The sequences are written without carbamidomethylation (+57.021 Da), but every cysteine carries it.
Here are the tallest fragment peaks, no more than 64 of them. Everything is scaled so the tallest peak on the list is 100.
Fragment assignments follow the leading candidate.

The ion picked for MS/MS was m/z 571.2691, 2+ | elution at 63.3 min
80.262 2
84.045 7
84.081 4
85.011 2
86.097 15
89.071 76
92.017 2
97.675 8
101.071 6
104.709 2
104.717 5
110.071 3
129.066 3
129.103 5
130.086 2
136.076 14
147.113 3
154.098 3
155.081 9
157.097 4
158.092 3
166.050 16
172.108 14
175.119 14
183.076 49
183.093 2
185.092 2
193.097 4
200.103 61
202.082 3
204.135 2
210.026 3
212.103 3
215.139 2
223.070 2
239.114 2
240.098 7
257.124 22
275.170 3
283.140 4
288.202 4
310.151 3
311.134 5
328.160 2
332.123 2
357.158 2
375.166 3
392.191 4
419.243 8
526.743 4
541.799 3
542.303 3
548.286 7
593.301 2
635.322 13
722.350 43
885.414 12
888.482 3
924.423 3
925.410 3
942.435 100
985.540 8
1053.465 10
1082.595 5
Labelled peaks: 84.045 -> Imm-E-18, 86.097 -> Imm-L/I, 101.071 -> Imm-Q, 136.076 -> Imm-Y, 158.092 -> y1-17, 172.108 -> a2, 175.119 -> y1, 183.076 -> b2-17, 200.103 -> b2, 239.114 -> b3-18, 240.098 -> b3-17, 257.124 -> b3, 288.202 -> y2, 419.243 -> y3, 526.743 -> y9-18(2+), 548.286 -> y4, 635.322 -> y5, 722.350 -> y6, 885.414 -> y7, 924.423 -> y8-18, 925.410 -> y8-17, 942.435 -> y8, 1053.465 -> y9-17
First choice: AQGYSSEMLR
Certainty: 99%
Molecular formula: C47H76N14O17S
Monoisotopic mass: 1140.5234 Da
Precursor error: +0.3 ppm
Matched intensity: 65%
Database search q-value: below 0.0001
Protein: Uncharacterized protein (LtaPh_2808600, A0A640KKI8)
Position in protein: 469-478
Observed mass: 1140.524 Da
Further peaks fit a co-eluting peptide: QAGAITSPPAALRSDAGK, charge 3, m/z 570.98; its peaks: 147.113 -> y1, 204.135 -> y2, 275.170 -> y3, 328.160 -> b4, 985.540 -> y10, 1082.595 -> y11

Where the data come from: Organisms in this study: Leishmania tarentolae and Trypanosoma cruzi cruzi. The proteins underwent trypsin digestion. Mass spectrometer Q Exactive, fragmentation HCD.